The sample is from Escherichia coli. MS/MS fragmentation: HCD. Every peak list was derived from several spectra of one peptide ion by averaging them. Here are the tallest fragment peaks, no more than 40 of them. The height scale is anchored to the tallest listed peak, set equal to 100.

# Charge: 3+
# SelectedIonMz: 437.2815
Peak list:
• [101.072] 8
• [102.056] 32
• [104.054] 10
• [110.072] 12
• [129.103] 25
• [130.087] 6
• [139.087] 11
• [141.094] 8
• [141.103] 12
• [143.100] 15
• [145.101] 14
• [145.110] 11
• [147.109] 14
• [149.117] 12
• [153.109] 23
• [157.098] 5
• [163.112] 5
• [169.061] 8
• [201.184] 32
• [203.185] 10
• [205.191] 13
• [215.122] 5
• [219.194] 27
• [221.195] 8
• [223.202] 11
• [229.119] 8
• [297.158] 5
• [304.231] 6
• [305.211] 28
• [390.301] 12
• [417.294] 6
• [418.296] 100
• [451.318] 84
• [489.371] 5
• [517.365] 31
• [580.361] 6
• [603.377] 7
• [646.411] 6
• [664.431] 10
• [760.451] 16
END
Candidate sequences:
1. (+304.21)-LVEGGVK(+304.21) (confidence 98%)
Elemental formula: C45[13C]14H104N14[15N]2O16
Calculated mass: 1308.8227 Da
Bonds covered: 5 of 6
Species: Escherichia coli
Residues the ladder does not order: none
Peak annotations: 451.318 [y1+] | 664.431 [y4+] | 418.296 [b1+] | 517.365 [b2+] | 646.411 [b3+] | 760.451 [b5+] | 390.301 [a1+] | 489.371 [a2+] | 102.056 [imm(E)] | 305.211 [cleaved tag]